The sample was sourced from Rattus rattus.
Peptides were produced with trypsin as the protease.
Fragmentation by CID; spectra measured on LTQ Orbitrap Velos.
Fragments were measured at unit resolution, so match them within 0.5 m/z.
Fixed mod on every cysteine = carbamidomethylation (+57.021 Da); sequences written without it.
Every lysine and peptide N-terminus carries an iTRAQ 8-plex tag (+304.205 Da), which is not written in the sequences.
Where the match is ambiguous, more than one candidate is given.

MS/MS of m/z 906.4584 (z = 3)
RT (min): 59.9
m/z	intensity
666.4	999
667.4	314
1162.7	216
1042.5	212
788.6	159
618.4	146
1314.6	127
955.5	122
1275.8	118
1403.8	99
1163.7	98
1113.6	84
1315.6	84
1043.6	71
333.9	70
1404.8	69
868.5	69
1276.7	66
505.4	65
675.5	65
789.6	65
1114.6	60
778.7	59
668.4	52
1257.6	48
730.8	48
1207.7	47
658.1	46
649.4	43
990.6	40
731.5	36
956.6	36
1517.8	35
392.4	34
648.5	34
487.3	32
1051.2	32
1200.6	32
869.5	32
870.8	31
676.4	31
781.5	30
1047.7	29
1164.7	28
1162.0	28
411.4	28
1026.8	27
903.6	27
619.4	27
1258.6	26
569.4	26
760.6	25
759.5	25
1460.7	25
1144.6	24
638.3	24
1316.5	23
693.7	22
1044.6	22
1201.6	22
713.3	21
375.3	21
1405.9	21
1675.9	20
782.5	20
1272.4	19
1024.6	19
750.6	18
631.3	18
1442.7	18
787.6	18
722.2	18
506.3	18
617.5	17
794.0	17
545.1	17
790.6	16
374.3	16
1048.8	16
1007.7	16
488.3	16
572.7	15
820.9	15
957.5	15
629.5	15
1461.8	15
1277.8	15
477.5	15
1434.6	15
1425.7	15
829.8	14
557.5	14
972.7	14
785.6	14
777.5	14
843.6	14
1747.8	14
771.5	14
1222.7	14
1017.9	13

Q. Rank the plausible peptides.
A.
- SLLGLDSGDLQGGSASSSDPGTHVR | 0.99

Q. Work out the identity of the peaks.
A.
y6 666.4
y6 isotope 667.4
b9 1162.7
y10 1042.5
b5 788.6
b3 618.4
y14 1314.6
y9 955.5
b10 1275.8
b11 1403.8
y11 1113.6
y14 isotope 1315.6
y10 isotope 1043.6
y6++ 333.9
b11 isotope 1404.8
y8 868.5
b10 isotope 1276.7
b2 505.4
b4 675.5
b5 isotope 789.6
y11 isotope 1114.6
y13 1257.6
y14++ 658.1
b7 990.6
y9 isotope 956.6
b13 1517.8
b1 392.4
b2-H2O 487.3
y12 1200.6
y8 isotope 869.5
b4 isotope 676.4
y7 781.5
b8 1047.7
y3 411.4
b19++ 1026.8
b6 903.6
b3 isotope 619.4
y13 isotope 1258.6
y5 569.4
a5 760.6
b13++ 759.5
b12 1460.7
y12 isotope 1201.6
b15 1675.9
y15 1442.7
b2 isotope 506.3
b8 isotope 1048.8
b12 isotope 1461.8